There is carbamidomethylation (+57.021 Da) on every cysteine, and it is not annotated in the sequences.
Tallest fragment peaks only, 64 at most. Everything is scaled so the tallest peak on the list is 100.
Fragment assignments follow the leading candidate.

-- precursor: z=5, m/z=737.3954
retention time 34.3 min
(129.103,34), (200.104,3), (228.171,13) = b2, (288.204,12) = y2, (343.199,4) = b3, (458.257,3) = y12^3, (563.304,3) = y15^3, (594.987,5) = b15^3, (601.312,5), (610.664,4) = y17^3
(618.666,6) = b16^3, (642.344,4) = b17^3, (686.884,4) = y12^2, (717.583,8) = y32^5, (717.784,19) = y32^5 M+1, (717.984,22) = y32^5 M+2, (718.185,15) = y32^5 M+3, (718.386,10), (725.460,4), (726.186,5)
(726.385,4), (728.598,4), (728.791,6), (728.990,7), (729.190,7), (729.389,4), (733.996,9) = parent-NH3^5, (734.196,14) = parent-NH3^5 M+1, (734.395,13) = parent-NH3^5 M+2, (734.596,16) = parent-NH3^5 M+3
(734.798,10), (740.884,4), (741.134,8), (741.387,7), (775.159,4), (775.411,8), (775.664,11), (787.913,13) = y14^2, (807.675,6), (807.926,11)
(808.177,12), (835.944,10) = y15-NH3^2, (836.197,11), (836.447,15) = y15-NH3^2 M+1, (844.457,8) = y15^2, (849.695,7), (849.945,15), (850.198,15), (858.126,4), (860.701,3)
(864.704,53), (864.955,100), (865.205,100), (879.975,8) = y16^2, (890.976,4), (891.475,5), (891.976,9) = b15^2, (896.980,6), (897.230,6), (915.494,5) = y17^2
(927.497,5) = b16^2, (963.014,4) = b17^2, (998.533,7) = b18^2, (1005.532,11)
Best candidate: VKDLESLFHRSEVELAAALSDKRGLESDVAELR (confidence 0.90)
PTMs: none
Chemical formula: C159H264N46O54
Monoisotopic mass: 3681.9326 Da
Mass error: +2.2 ppm
Share of listed intensity explained: 34%
Cleavages seen: 10 of 32
Species: Homo sapiens
Neutral mass: 3681.941 Da

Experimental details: This one is from Homo sapiens. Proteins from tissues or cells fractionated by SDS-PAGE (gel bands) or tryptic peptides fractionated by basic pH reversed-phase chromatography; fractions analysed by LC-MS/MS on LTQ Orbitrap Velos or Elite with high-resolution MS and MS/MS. Sample conditions: clinical group: histologically normal; time: fetal; material: ovary; extract: basic reversed-phase peptide fractionation; method: basic reversed-phase fractionation, LTQ Orbitrap Velos; fraction: 14. Protein digestion was performed with trypsin. The fragments were produced by HCD.